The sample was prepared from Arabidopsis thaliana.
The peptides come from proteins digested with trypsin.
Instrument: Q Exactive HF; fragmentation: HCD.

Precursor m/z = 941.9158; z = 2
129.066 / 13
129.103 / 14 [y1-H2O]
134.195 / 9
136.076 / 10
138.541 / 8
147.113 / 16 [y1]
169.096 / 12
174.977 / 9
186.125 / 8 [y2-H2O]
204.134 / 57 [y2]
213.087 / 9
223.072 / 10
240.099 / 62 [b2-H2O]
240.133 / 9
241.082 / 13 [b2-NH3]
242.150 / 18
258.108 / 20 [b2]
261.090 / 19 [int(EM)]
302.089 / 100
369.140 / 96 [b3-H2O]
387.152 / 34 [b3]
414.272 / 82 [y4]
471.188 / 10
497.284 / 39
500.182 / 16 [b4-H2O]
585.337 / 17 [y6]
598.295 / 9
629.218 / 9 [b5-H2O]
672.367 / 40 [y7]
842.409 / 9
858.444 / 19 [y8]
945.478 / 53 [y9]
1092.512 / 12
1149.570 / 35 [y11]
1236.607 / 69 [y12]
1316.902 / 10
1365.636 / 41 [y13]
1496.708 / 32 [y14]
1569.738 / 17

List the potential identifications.
EQEMESGFSWSGNPIGK
Probability: 99%
Could also be: none close

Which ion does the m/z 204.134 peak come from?
m/z 204.134 is identified as y2, representing the last 2 residues (GK), charge 1+.

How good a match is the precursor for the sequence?
Calculation gives m/z 941.9174, hence an error of -1.7 ppm.

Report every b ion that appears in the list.
b2 and b3.

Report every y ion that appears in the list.
y1, y2, y4, y6, y7, y8, y9, y11, y12, y13 and y14.